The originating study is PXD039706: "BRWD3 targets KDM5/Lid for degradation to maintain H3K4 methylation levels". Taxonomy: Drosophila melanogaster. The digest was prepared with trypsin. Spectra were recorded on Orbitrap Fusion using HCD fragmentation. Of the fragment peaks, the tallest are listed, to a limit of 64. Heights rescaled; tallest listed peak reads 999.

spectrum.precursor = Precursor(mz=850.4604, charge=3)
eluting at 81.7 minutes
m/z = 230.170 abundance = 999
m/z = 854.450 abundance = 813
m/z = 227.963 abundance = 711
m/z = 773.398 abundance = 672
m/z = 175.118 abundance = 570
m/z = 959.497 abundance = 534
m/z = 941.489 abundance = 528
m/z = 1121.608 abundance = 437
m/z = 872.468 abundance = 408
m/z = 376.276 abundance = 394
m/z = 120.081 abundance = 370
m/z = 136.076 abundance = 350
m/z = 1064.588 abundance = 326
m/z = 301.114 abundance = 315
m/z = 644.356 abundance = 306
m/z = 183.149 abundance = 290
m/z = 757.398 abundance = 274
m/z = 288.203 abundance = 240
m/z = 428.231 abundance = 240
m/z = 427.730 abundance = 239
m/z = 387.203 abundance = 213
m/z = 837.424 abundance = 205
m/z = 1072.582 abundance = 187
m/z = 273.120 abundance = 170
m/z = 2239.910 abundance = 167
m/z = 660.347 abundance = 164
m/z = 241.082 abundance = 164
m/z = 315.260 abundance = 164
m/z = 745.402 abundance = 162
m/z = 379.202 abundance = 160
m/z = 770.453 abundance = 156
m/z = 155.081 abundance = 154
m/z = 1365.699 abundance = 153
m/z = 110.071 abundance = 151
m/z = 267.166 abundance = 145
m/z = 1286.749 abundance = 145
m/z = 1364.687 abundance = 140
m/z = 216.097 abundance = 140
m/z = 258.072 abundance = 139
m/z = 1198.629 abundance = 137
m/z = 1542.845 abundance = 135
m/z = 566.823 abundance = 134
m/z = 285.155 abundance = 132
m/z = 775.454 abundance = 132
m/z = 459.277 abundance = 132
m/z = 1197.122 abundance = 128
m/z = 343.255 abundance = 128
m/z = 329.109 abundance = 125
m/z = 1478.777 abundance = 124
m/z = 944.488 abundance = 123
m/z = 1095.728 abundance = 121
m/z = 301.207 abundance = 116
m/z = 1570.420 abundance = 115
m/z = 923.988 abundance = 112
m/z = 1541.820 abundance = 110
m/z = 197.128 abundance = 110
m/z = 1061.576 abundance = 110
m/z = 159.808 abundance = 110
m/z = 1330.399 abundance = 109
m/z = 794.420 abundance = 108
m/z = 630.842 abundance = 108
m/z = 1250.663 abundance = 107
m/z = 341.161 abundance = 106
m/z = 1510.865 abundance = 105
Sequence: [TMT6plex]-TQGQEVSLINEGPLPPGWEIR 99%
Molecular formula: C111[13C]4H182N29[15N]O35; Monoisotopic mass: 2548.3488 Da; Precursor mass error: +4.1 ppm; Cleavages seen: 14 of 20; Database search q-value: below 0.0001; Organism: Drosophila melanogaster; Precursor neutral mass: 2548.359 Da; Residues the ladder does not order: T1-Q2, G3-Q4, N10-E11, P13-L14, G17-E19
Peak labels:
  175.118 y_1
  288.203 y_2
  660.347 y_5
  757.398 y_6
  379.202 y_6^2+
  854.450 y_7
  427.730 y_7^2+
  1064.588 y_9
  1121.608 y_10
  1364.687 y_12
  459.277 b_2
  644.356 b_4
  773.398 b_5
  872.468 b_6
  959.497 b_7
  1072.582 b_8
  837.424 y_7-NH3
  941.489 b_7-H2O
  745.402 a_5
  155.081 internal GP
  301.114 internal NEG
  341.161 internal PGW
  230.170 tag ion
  428.231 y_7^2+ iso1
  1365.699 y_12 iso1